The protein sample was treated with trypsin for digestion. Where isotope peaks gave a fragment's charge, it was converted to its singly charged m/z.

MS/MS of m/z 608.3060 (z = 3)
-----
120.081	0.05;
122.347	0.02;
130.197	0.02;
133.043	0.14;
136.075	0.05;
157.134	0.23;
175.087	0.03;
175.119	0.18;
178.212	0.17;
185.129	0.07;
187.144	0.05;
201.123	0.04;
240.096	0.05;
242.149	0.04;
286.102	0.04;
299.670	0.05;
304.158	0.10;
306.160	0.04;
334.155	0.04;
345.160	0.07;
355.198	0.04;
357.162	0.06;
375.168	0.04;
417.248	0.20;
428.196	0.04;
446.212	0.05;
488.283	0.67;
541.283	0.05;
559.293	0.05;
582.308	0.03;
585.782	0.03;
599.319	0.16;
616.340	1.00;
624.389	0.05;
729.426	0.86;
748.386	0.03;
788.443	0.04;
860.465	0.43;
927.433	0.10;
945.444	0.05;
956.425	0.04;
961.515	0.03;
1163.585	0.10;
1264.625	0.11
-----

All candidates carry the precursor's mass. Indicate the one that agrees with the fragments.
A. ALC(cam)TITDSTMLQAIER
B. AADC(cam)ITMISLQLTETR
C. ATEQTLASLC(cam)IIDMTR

ALC(cam)TITDSTMLQAIER, labeled A. b and y ions with a match: 14 for A, 1 for B and 1 for C.

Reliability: 99%
Peak assignments: 133.043 is imm C(cam) | 157.134 is a2+ | 175.119 is y1+ | 185.129 is b2+ | 242.149 is int(LQ) | 299.670 is y5-H2O++ | 304.158 is y2+ | 345.160 is b3+ | 357.162 is int(LC(cam)T-H2O) | 375.168 is int(LC(cam)T) | 417.248 is y3+ | 428.196 is b4-H2O+ | 446.212 is b4+ | 488.283 is y4+ | 541.283 is b5-H2O+ | 559.293 is b5+ | 599.319 is y5-NH3+ | 616.340 is y5+ | 729.426 is y6+ | 860.465 is y7+ | 945.444 is b9-H2O+ | 961.515 is y8+ | 1163.585 is y10+ | 1264.625 is y11+